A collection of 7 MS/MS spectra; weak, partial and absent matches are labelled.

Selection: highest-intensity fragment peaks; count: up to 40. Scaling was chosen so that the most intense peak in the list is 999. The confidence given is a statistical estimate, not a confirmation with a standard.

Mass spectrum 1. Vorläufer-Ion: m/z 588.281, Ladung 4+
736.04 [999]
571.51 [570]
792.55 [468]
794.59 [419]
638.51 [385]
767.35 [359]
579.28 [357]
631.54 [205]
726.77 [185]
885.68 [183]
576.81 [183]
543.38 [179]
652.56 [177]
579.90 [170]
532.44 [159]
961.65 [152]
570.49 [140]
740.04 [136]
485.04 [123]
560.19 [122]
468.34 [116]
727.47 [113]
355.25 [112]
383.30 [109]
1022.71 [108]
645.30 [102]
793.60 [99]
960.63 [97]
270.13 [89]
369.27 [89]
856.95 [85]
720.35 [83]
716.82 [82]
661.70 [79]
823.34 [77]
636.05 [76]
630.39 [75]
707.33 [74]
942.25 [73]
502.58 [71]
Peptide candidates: {"DSDDATHSHQFTQIEGLVVDK(+8.01)": "90%"}
Chemical formula: C93[13C]6H152N26[15N]2O38
Organism: Staphylococcus aureus
Stretches of unproven order: D1-S2, D3-Q13, D20-K21
Peak assignments: 270.13 (y2), 369.27 (y3), 468.34 (y4), 638.51 (y6), 661.70 (b18³⁺), 716.82 (y19³⁺), 736.04 (b13²⁺), 767.35 (y7), 792.55 (b14²⁺), 856.95 (b15²⁺), 885.68 (b16²⁺), 942.25 (b17²⁺)

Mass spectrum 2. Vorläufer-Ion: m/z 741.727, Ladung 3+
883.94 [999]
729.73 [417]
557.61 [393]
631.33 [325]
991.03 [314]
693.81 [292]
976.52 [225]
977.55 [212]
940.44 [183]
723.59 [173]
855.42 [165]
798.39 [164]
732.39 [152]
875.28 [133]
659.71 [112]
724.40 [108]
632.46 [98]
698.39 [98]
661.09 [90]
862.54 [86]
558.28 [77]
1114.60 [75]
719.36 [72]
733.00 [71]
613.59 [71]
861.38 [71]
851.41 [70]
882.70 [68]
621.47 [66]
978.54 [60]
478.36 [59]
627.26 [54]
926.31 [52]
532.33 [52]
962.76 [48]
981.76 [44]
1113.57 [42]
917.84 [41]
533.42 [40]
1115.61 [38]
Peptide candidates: {"ELTLGNTVDNTYMGPVINK(+8.01)K(+8.01)": "90%"}
Chemical formula: C84[13C]12H159N21[15N]4O32S
Organism: Staphylococcus aureus
Stretches of unproven order: E1-L2, T7-V8, D9-K20
Peak assignments: 661.09 (y18³⁺ or b12²⁺), 698.39 (y12²⁺), 798.39 (y14²⁺), 855.42 (y15²⁺), 883.94 (y16²⁺), 940.44 (y17²⁺), 991.03 (y18²⁺)

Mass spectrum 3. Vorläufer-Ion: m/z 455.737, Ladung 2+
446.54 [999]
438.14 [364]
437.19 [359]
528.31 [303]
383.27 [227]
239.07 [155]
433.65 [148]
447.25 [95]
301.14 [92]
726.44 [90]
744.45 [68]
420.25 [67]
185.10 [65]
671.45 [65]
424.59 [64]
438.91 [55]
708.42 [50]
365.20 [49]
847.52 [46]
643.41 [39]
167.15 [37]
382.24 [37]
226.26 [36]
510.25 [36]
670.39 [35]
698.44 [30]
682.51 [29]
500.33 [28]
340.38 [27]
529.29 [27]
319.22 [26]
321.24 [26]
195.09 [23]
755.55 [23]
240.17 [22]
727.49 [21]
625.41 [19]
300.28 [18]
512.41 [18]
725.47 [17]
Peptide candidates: {"R(+10.01)TMEPTR(+10.01)": "99%"}
Chemical formula: C23[13C]12H63N5[15N]8O12S
Organism: Staphylococcus aureus
Stretches of unproven order: M3-E4, P5-T6
Peak assignments: 167.15 (y1-H2O), 185.10 (y1), 365.20 (y3-H2O), 382.24 (b3-NH3), 383.27 (y3), 446.54 (parent-H2O²⁺), 500.33 (a4), 510.25 (b4-H2O), 528.31 (b4), 529.29 (b4 13C), 643.41 (y5), 698.44 (a6), 708.42 (b6-H2O), 726.44 (b6), 744.45 (y6)

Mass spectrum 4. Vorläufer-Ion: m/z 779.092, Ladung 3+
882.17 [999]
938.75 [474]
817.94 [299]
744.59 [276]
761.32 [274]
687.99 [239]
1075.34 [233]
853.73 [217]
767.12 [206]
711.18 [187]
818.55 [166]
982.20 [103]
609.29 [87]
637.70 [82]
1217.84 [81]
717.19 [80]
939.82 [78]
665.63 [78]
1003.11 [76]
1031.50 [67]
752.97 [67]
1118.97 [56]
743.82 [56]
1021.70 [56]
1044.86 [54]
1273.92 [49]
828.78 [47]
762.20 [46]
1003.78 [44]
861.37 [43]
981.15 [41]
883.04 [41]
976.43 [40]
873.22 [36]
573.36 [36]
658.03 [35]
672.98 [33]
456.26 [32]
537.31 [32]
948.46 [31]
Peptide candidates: {"VSSGELGAFITPIDITADK(+8.01)INR(+10.01)": "99%"}
Chemical formula: C90[13C]12H169N21[15N]6O34
Stretches of unproven order: V1-S2, P12-D14, I15-R22
Peak assignments: 573.36 (b6), 637.70 (y11²⁺), 687.99 (y12²⁺), 711.18 (y20-H2O³⁺), 717.19 (y20³⁺), 744.59 (y13²⁺), 817.94 (y14²⁺), 853.73 (y15²⁺), 882.17 (y16²⁺), 938.75 (y17²⁺), 948.46 (y8), 1003.11 (y18²⁺), 1031.50 (y19²⁺), 1075.34 (y20²⁺), 1273.92 (y11)

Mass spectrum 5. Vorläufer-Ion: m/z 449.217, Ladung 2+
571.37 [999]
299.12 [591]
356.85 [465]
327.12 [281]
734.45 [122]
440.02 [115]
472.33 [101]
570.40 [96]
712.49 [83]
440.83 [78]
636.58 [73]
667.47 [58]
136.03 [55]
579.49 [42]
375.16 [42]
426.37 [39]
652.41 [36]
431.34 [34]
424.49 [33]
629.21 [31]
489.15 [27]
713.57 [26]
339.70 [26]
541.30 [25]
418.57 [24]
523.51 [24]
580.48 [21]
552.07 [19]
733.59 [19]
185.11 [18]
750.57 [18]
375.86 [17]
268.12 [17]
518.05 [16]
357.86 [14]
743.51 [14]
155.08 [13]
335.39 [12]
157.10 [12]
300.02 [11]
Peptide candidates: {"YYVDMAK(+8.01)": "98%"}
Chemical formula: C35[13C]6H60N6[15N]2O12S
Organism: Staphylococcus aureus
Stretches of unproven order: M5-K7
Peak assignments: 299.12 (a2), 327.12 (b2), 426.37 (b3), 440.02 (parent-H2O²⁺), 472.33 (y4), 541.30 (b4), 571.37 (y5), 734.45 (y6)

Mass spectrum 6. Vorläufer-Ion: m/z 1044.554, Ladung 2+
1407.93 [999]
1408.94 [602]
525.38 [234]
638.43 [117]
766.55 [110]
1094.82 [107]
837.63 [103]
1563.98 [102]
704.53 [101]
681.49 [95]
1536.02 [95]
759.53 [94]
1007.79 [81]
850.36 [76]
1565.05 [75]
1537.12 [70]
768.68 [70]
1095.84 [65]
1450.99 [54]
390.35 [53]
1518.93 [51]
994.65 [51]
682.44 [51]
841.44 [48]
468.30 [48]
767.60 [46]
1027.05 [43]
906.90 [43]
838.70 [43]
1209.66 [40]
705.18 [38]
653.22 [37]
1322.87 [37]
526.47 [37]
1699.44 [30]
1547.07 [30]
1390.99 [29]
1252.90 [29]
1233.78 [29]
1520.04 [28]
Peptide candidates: {"YLLYQPTDSGLAQIGPVSR(+10.01)": "99%"}
Chemical formula: C88[13C]6H148N20[15N]4O29
Organism: Staphylococcus aureus
Stretches of unproven order: Y1-L2, P6-T7, G10-L11, P16-R19
Peak assignments: 390.35 (b3), 468.30 (y4), 525.38 (y5), 526.47 (y5 13C), 638.43 (y6), 681.49 (b5), 682.44 (b5 13C), 704.53 (y14²⁺), 759.53 (y15-H2O²⁺), 766.55 (y7), 767.60 (y7 13C), 768.68 (y15²⁺), 837.63 (y8), 838.70 (y8 13C), 850.36 (y16²⁺), 906.90 (y17²⁺), 994.65 (b8), 1007.79 (y10), 1094.82 (y11), 1095.84 (y11 13C), 1209.66 (y12), 1233.78 (b11-H2O), 1322.87 (b12), 1390.99 (y14-NH3), 1407.93 (y14), 1408.94 (y14 13C), 1450.99 (b13), 1518.93 (y15-NH3), 1520.04 (y15-NH3 13C), 1536.02 (y15), 1537.12 (y15 13C), 1547.07 (b14-NH3), 1563.98 (b14), 1565.05 (b14 13C)

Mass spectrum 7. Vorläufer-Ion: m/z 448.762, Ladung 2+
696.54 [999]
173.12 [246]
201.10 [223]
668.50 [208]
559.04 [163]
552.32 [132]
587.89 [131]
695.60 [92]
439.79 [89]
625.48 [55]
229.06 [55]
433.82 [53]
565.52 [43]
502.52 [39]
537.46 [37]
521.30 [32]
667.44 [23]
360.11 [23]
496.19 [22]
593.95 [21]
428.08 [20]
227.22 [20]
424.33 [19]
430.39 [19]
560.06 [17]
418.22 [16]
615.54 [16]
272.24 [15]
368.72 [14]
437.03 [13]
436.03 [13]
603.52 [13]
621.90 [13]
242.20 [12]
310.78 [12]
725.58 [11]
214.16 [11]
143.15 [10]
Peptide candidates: {"SIAEDIIK(+8.01)": "30%"}
Peak assignments: 173.12 (a2), 201.10 (b2), 439.79 (parent-H2O²⁺), 496.19 (y4), 625.48 (y5), 696.54 (y6)

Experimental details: Biological source: Staphylococcus aureus subsp. aureus str. Newman. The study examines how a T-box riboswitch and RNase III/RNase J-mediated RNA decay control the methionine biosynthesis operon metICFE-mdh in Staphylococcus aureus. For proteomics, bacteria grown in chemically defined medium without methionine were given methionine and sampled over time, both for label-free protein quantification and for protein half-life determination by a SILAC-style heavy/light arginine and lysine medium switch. Proteins were digested with trypsin. Fragment m/z values are accurate only to about 0.5.